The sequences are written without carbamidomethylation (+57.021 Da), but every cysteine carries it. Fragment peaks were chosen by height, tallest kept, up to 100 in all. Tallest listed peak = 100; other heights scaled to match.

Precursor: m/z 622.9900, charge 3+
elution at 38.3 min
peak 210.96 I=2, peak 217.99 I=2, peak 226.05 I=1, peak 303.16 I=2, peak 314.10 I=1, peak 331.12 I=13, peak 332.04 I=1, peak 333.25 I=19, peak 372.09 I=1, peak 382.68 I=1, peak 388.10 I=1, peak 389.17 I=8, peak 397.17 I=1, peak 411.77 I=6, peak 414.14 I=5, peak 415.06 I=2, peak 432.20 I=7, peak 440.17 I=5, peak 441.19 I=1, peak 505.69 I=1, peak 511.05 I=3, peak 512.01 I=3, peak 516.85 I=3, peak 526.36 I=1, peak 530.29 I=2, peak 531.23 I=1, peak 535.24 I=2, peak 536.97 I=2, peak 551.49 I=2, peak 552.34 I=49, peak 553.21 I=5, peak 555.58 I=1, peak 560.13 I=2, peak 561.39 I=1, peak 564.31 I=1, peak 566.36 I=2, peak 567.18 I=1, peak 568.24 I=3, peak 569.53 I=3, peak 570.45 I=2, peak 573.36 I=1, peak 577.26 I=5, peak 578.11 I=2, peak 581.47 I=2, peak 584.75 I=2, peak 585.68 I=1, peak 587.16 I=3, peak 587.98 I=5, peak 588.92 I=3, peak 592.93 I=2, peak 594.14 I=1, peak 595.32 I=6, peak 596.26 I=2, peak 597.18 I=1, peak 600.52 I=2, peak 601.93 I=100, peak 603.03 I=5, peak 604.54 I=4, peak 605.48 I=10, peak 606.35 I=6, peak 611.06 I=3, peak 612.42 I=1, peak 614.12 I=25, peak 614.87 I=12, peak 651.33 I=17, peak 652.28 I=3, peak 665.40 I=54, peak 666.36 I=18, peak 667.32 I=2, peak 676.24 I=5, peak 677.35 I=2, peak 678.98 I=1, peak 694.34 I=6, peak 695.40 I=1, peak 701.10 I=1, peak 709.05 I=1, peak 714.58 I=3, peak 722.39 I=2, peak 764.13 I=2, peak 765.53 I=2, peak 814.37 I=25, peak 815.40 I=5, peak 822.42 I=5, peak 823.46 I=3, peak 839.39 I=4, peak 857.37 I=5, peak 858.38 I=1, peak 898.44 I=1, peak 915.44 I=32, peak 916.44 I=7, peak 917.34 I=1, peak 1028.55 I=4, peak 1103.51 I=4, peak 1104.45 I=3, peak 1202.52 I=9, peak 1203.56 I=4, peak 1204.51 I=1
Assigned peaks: y4 at 440.17 | y6 at 568.24 | y7 at 665.40 | y7++ at 333.25 | b15++ at 516.85 | b16 at 1103.51 | b16++ at 552.34 | b17 at 1202.52 | b17++ at 601.93 | b20++ at 714.58 | a10 at 651.33 | y4 M+1 at 441.19 | y7 M+1 at 666.36 | b16 M+1 at 1104.45 | b17 M+1 at 1203.56
Interpretation: AGGPGGPGGAPAGAGAVPGAPAPR
Match probability: 0.90
Other contenders: none close
Calculated monoisotopic mass: 1865.9496 Da; Mass error: -0.8 ppm; Share of listed intensity explained: 48%; Backbone bonds with an ion: 5 of 23; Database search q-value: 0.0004

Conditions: For digestion, trypsin was used. Acquired with CID fragmentation. The fragment scans are low resolution (about ±0.5 m/z).